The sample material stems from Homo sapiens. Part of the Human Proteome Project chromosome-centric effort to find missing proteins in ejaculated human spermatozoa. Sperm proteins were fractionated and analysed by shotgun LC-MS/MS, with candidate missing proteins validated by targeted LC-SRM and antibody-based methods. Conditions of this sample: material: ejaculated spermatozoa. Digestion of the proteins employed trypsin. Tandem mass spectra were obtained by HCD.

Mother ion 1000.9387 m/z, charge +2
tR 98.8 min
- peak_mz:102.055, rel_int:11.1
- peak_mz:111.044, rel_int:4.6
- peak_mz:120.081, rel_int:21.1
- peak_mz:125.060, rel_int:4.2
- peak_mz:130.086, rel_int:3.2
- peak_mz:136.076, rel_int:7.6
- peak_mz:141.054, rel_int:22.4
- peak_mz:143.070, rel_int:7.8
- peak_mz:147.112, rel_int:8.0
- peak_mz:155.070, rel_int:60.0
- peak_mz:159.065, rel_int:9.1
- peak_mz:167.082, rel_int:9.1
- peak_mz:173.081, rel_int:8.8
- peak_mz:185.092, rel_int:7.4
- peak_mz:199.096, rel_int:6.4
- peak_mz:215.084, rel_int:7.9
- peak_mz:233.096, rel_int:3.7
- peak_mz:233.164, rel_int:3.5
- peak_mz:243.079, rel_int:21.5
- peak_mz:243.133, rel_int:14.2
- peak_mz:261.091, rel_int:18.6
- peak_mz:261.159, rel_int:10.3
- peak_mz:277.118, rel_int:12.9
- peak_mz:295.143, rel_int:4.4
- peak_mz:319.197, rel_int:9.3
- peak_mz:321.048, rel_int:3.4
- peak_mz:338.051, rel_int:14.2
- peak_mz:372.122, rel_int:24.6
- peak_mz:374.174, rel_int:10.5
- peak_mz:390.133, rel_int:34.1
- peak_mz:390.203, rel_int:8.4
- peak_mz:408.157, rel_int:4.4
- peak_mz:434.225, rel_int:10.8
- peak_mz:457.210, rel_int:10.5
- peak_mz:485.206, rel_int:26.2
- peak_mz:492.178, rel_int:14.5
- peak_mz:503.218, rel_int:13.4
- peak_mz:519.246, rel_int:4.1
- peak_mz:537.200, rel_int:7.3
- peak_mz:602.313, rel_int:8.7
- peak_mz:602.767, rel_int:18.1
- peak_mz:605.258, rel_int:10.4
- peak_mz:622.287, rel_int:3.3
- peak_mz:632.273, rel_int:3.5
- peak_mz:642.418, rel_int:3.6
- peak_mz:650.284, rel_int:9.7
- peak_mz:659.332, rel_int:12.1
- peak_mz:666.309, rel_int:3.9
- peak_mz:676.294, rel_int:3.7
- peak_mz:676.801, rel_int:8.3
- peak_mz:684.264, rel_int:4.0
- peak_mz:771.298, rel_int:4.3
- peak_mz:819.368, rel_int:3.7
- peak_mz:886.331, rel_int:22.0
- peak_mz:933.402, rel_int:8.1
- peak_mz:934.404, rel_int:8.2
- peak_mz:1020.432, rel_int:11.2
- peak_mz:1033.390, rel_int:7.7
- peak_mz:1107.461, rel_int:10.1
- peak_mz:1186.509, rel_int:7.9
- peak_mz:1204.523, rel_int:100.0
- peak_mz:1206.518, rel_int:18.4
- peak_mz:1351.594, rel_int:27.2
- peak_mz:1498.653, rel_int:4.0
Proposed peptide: EMELFFPSSGGC(+57.02)GPAN(+0.98)TAK
ID confidence: 99%
Not ruled out: none
Chemical formula: C86H129N21O30S2; Bond coverage: 14 of 18; Source protein: Nucleoside diphosphate kinase homolog 7 (NME7, Q9Y5B8); Organism: Homo sapiens; Neutral mass: 1999.863 Da; Order not fixed by the main ion series: E1-M2, P14-A15, T17-A18
Labelled peaks: a1 102.055, imm(F) 120.081, y1-NH3 130.086, y1 147.112, int. PS-H2O 167.082, int. PS 185.092, a2 233.096, int. LF-CO 233.164, b2-H2O 243.079, int. EL 243.133, b2 261.091, int. LF 261.159, int. FF 295.143, y3 319.197, b3-H2O 372.122, int. MEL 374.174, b3 390.133, int. ELF 390.203, y4 434.225, b4-H2O 485.206, b4 503.218, y6 602.313, y13^2+ 602.767, a5 622.287, b5-H2O 632.273, b5 650.284, y7 659.332, y14^2+ 676.294, y8 819.368, y10 933.402, y10 isotope 934.404, y11 1020.432, y12 1107.461, y13-H2O 1186.509, y13 1204.523, y14 1351.594, y15 1498.653